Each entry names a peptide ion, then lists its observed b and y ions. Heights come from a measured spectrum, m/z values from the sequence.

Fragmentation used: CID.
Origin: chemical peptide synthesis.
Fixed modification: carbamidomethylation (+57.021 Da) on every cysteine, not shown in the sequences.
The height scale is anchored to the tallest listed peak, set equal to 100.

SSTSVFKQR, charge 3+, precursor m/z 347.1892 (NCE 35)
152.092 1 y2++
175.071 11 b2
175.119 11 y1
216.140 1 y3++
276.119 1 b3
289.674 1 y4++
303.178 1 y2
339.208 1 y5++
363.151 1 b4
369.195 1 b7++
382.724 4 y6++
431.272 1 y3
433.224 100 b8++
433.248 100 y7++
462.219 1 b5
476.764 17 y8++
578.341 1 y4
609.288 1 b6
677.409 1 y5
737.383 1 b7
764.441 1 y6

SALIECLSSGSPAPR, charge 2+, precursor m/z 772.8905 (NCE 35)
272.160 33 b3
272.172 33 y2
336.177 1 y7++
343.209 3 y3
385.245 7 b4
436.235 1 y9++
440.262 100 y4
514.287 8 b5
516.251 2 y10++
527.294 54 y5
580.772 2 y11++
584.315 45 y6
637.314 11 y12++
671.347 41 y7
674.318 9 b6
693.856 11 y13++
758.379 48 y8
787.402 13 b7
871.463 15 y9
874.434 18 b8
961.466 17 b9
1018.487 21 b10
1031.494 31 y10
1105.519 64 b11
1160.536 38 y11
1202.572 2 b12
1273.609 46 b13
1273.620 46 y12
1370.662 1 b14
1386.705 1 y13

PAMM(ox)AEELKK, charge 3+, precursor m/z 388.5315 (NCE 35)
138.108 1 y2++
147.113 14 y1
169.097 17 b2
194.650 10 y3++
259.171 13 y4++
275.208 8 y2
300.138 18 b3
359.211 7 y6++
388.292 1 y3
432.728 15 y7++
447.173 35 b4
498.249 91 y8++
509.241 4 b9++
517.334 70 y4
518.210 100 b5
533.767 71 y9++
646.377 13 y5
647.253 18 b6
717.414 10 y6
776.295 9 b7
864.450 3 y7
889.379 7 b8

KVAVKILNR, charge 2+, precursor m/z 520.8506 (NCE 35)
175.119 10 y1
228.171 8 b2
258.169 1 y4++
289.162 7 y2
299.208 8 b3
320.231 1 b6++
322.216 12 y5++
371.750 7 y6++
376.773 2 b7++
398.276 22 b4
402.246 24 y3
407.269 55 y7++
433.795 2 b8++
456.803 100 y8++
515.330 42 y4
526.371 3 b5
639.455 8 b6
643.425 65 y5
742.493 30 y6
752.539 7 b7
813.531 77 y7
866.582 6 b8
912.599 17 y8

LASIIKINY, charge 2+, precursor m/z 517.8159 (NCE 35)
182.081 13 y1
185.128 29 b2
269.155 1 y4++
272.160 10 b3
296.124 13 y2
382.239 1 y6++
385.245 14 b4
409.208 7 y3
425.755 18 y7++
427.279 7 b8++
461.274 1 y8++
498.329 18 b5
537.303 28 y4
626.424 3 b6
650.387 74 y5
739.508 13 b7
763.471 16 y6
850.503 100 y7
853.551 30 b8
921.540 6 y8

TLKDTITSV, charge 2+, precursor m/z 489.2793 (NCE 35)
205.118 50 y2
215.139 26 b2
280.158 1 b5++
306.166 36 y3
336.700 1 b6++
343.234 6 b3
382.213 1 y7++
387.224 7 b7++
419.250 5 y4
430.740 22 b8++
438.755 1 y8++
458.261 21 b4
520.298 2 y5
559.309 18 b5
635.325 6 y6
672.393 91 b6
763.420 86 y7
773.440 100 b7
860.472 28 b8
876.504 1 y8

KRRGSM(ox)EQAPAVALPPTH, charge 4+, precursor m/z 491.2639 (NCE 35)
156.077 2 y1
166.780 1 b4+++
177.592 1 y3++
195.791 1 b5+++
221.156 1 b3++
226.119 9 y4++
257.124 1 y2
282.661 3 y5++
285.203 1 b2
293.183 1 b5++
318.179 3 y6++
354.177 3 y3
354.182 3 b9+++
367.713 3 y7++
386.533 1 b10+++
403.232 1 y8++
410.212 2 b11+++
431.222 1 b7++
443.235 21 b12+++
451.230 98 y4
466.914 81 b13+++
530.769 2 b9++
536.959 2 b15+++
551.306 1 y11++
559.951 1 y16+++
564.314 9 y5
569.310 1 b16+++
579.296 1 b10++
585.358 1 b5
611.984 2 y17+++
614.814 16 b11++
615.828 11 y12++
635.351 8 y6
664.349 25 b12++
689.345 1 y13++
699.867 100 b13++
732.393 1 b6
734.420 1 y7
756.409 13 b14++
761.372 1 y15++
805.457 1 y8
839.422 1 y16++
853.462 1 b16++
861.436 1 b7
902.509 1 y9
917.473 1 y17++

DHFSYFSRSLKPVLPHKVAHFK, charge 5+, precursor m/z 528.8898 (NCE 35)
168.097 1 y4+++
201.120 1 y5+++
216.124 1 y3++
244.100 1 b4++
251.642 1 y4++
253.093 32 b2
294.181 8 y2
301.176 1 y5++
321.856 2 y8+++
325.632 1 b5++
347.491 2 b8+++
365.224 28 y6++
376.502 1 b9+++
392.573 1 y10+++
399.166 1 b6++
400.162 12 b3
414.196 2 b10+++
431.240 3 y3
433.753 10 y7++
442.682 2 b7++
467.622 3 y12+++
482.280 37 y8++
487.194 6 b4
489.246 12 b12+++
502.277 33 y4
505.317 1 y13+++
520.733 7 b8++
534.328 1 y14+++
538.822 16 y9++
559.963 14 b14+++
564.249 23 b9++
586.361 7 y15+++
588.356 21 y10++
592.314 10 b15+++
601.346 43 y5
615.372 15 y16+++
620.791 26 b10++
636.882 100 y11++
638.000 39 b16+++
650.257 8 b5
664.395 12 y17+++
684.838 27 b11++
700.930 1 y12++
713.721 5 b18+++
729.441 11 y6
733.365 3 b12++
737.401 2 b19+++
782.899 2 b13++
783.087 3 b20+++
797.325 2 b6
839.441 3 b14++
842.469 2 y21+++
866.500 1 y7
879.039 1 y15++
884.357 1 b7
887.967 1 b15++
922.555 1 y16++
956.497 1 b16++
963.552 6 y8
996.089 1 y17++
1040.458 1 b8
1076.636 1 y9
1077.620 1 y18++
1127.490 1 b9
1194.671 1 y20++
1240.575 5 b10
1272.758 1 y11
1368.670 1 b11

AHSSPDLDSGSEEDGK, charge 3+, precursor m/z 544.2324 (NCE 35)
192.087 1 b4++
204.134 13 y2
209.103 6 b2
224.606 1 y4++
240.614 1 b5++
289.127 1 y5++
296.135 1 b3
298.127 2 b6++
319.161 10 y3
332.643 6 y6++
354.669 37 b7++
361.154 5 y7++
383.167 5 b4
404.670 44 y8++
448.204 23 y4
455.699 100 b9++
462.183 23 y9++
480.220 1 b5
484.209 1 b10++
518.725 42 y10++
527.725 20 b11++
576.239 1 y11++
577.246 36 y5
592.247 22 b12++
595.247 46 b6
624.765 1 y12++
656.768 9 b13++
664.278 42 y6
668.281 6 y13++
708.331 31 b7
711.797 2 y14++
714.281 22 b14++
721.300 55 y7
742.792 15 b15++
780.326 1 y15++
808.332 25 y8
823.358 30 b8
910.390 4 b9
923.359 12 y9
967.412 2 b10
1036.443 1 y10
1054.444 1 b11
1151.470 1 y11
1183.486 1 b12